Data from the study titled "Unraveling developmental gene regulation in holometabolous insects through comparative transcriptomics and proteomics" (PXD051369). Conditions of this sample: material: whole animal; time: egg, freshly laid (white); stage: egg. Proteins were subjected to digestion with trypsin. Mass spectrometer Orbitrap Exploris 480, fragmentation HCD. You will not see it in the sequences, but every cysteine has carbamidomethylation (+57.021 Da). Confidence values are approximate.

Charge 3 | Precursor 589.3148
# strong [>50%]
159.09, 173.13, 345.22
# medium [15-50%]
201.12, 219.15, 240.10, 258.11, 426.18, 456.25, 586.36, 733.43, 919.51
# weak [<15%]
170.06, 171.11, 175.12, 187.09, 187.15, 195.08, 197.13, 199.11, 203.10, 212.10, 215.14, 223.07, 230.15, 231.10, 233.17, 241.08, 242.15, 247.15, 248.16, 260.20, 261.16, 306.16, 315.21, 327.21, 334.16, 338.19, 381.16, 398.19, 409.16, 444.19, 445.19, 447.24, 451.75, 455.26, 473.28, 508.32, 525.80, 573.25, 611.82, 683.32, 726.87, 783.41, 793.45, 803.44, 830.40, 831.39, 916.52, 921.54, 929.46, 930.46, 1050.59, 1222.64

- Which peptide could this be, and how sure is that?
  {"TVLTEGN[Deamidated]EKGVETFLK": "98%"}

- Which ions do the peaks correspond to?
  260.20  y2 +LK
508.32  y4 +TF
793.45  y7 +GVE
921.54  y8 +K
1050.59  y9 +E
525.80  y9(2+)
1222.64  y11 +GN[Deamidated]
611.82  y11(2+)
726.87  y13(2+) +TE
783.41  y14(2+) +L
201.12  b2 +TV
173.13  a2

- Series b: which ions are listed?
  b2.

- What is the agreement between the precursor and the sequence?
  A theoretical m/z of 589.3121 puts the error at +4.5 ppm.

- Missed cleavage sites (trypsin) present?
  The enzyme failed to cut after K9, giving a count of 1.